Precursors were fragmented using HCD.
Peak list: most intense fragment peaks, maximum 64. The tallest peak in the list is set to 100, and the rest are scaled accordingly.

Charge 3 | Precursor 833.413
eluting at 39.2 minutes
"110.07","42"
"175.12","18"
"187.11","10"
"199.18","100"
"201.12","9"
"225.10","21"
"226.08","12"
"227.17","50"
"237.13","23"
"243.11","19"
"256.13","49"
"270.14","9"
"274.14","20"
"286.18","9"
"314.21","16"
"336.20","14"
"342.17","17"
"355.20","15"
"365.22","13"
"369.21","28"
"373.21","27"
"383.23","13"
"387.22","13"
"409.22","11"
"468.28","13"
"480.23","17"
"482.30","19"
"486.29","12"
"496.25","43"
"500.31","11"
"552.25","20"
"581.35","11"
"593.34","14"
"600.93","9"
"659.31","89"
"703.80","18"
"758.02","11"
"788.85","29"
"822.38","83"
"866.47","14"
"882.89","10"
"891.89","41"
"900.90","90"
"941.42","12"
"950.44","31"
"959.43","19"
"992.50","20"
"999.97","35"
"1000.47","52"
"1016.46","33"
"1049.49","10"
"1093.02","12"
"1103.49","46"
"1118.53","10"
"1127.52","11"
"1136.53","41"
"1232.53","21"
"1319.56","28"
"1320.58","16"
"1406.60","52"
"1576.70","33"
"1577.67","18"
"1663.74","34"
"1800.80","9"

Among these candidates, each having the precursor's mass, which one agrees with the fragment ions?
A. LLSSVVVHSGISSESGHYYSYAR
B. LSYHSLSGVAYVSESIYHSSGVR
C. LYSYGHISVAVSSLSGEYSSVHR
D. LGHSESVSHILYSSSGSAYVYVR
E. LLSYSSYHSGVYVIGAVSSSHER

Result: A, LLSSVVVHSGISSESGHYYSYAR. Matched b and y fragment ions: 26 for A, 2 for B, 1 for C, 1 for D and 5 for E.

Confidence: confident
Fragment matches: 175.12 is y1 +R | 409.22 is y3 +YA | 496.25 is y4 +S | 659.31 is y5 +Y | 822.38 is y6 +Y | 959.43 is y7 +H | 1016.46 is y8 +G | 1103.49 is y9 +S | 552.25 is y9^2 | 1232.53 is y10 +E | 1319.56 is y11 +S | 1406.60 is y12 +S | 703.80 is y12^2 | 1576.70 is y14 +GI | 788.85 is y14^2 | 1663.74 is y15 +S | 1800.80 is y16 +H | 900.90 is y16^2 | 950.44 is y17^2 +V | 999.97 is y18^2 +V | 1049.49 is y19^2 +V | 1093.02 is y20^2 +S | 1136.53 is y21^2 +S | 758.02 is y21^3 | 227.17 is b2 +LL | 314.21 is b3 +S | 500.31 is b5 +SV | 941.42 is y7-H2O | 891.89 is y16-H2O^2 | 1127.52 is y21-H2O^2 | 383.23 is b4-H2O | 482.30 is b5-H2O | 199.18 is a2 | 187.11 is int(SV) | 201.12 is int(LS) | 225.10 is int(HS) | 237.13 is int(VH) | 256.13 is int(SSV-H2O) | 274.14 is int(SSV) | 286.18 is int(SVV) | 336.20 is int(VVH) | 373.21 is int(SSVV) | 387.22 is int(LSSV) | 110.07 is immonium H | 1000.47 is y18^2 isotope